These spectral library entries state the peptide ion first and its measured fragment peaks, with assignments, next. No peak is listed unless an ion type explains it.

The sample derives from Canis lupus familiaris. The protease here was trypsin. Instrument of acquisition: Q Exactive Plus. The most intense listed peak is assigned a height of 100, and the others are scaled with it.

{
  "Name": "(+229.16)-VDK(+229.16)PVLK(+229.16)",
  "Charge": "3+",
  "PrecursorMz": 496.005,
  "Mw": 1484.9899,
  "ions": [[230.170,100,"cleaved tag"],[301.243,11,"a1"],[329.238,12,"b1"],[376.275,25,"y1"],[401.266,12,"b3^2"],[444.265,42,"b2"],[489.360,16,"y2"],[499.324,8,"b5^2"],[521.873,35,"y5^2"],[555.873,4,"b6^2"],[579.386,7,"y6^2"],[588.429,3,"y3"],[685.480,30,"y4"]]
}
Certainty: 0.99

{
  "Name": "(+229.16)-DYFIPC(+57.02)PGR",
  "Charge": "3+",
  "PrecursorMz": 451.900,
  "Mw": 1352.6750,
  "ions": [[120.081,100,"immonium F"],[136.076,40,"immonium Y"],[158.092,22,"y1-NH3"],[175.119,89,"y1"],[230.096,17,"int. PC(+57.02)-CO"],[230.170,67,"cleaved tag"],[258.090,15,"int. PC(+57.02)"],[293.641,9,"y5^2"],[312.166,31,"y3-NH3"],[329.193,46,"y3"],[345.197,69,"b1"],[480.266,38,"a2"],[489.225,20,"y4"],[508.260,80,"b2"],[586.275,74,"y5"],[627.333,35,"a3"],[655.329,53,"b3"]]
}
Certainty: 0.99

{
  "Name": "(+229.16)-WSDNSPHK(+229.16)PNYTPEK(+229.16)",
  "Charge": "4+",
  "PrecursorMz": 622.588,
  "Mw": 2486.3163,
  "ions": [[110.072,50,"immonium H"],[136.076,9,"immonium Y"],[230.170,100,"cleaved tag"],[301.689,8,"y3^2"],[376.276,27,"y1"],[505.319,10,"y2"],[602.372,45,"y3"],[618.309,17,"b3"],[705.880,6,"b8^2"],[732.350,12,"b4"],[819.383,14,"b5"],[1077.584,6,"y7"]]
}
Certainty: 0.99

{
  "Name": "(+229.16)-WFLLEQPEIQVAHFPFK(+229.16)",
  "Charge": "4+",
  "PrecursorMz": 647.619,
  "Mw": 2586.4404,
  "ions": [[101.071,21,"immonium Q"],[102.055,27,"immonium E"],[110.072,48,"immonium H"],[120.081,26,"immonium F"],[159.092,9,"immonium W"],[199.108,14,"int. PE-CO"],[209.105,9,"int. AH"],[215.139,7,"int. LE-CO"],[227.103,45,"int. PE"],[230.170,48,"cleaved tag"],[242.150,10,"int. IQ"],[243.133,8,"int. LE"],[257.139,6,"int. HF-CO"],[285.134,7,"int. HF"],[308.171,6,"int. VAH"],[340.185,9,"int. PEI"],[356.170,7,"int. AHF"],[376.276,28,"y1"],[388.255,9,"a1"],[416.249,33,"b1"],[468.245,16,"int. LEQP"],[523.345,14,"y2"],[535.323,10,"a2"],[563.318,70,"b2"],[567.313,8,"int. PEIQV"],[620.397,100,"y3"],[638.347,7,"int. PEIQVA"],[676.402,81,"b3"],[767.466,31,"y4"],[771.439,19,"y11^2"],[789.486,38,"b4"],[904.529,12,"y5"],[918.530,20,"b5"],[975.557,12,"y6"]]
}
Certainty: 0.99

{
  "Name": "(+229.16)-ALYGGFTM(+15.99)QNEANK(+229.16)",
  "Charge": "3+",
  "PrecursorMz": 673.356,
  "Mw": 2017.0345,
  "ions": [[101.071,21,"immonium Q"],[120.081,42,"immonium F"],[136.076,25,"immonium Y"],[230.170,100,"cleaved tag"],[273.212,9,"a1"],[301.207,20,"b1"],[376.276,38,"y1"],[414.292,23,"b2"],[490.319,27,"y2"],[561.356,30,"y3"],[577.354,15,"b3"],[634.376,15,"b4"],[690.400,13,"y4"],[691.398,38,"b5"],[804.440,9,"y5"],[810.471,17,"a6"],[838.466,21,"b6"],[921.501,11,"b7-H2O"],[939.518,11,"b7"]]
}
Certainty: 0.99

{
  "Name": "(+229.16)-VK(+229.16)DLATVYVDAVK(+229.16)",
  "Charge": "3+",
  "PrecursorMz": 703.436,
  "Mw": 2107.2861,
  "ions": [[136.076,61,"immonium Y"],[230.170,100,"cleaved tag"],[329.239,8,"b1"],[376.276,89,"y1"],[401.265,91,"b3^2"],[457.807,27,"b4^2"],[475.342,37,"y2"],[493.326,41,"b5^2"],[534.844,39,"b6-H2O^2"],[543.850,66,"b6^2"],[546.381,53,"y3"],[584.379,18,"b7-H2O^2"],[593.384,34,"b7^2"],[661.408,54,"y4"],[674.916,31,"b8^2"],[760.477,28,"y5"],[781.961,22,"b10^2"],[801.525,9,"b3"],[923.548,19,"y6"]]
}
Certainty: 0.99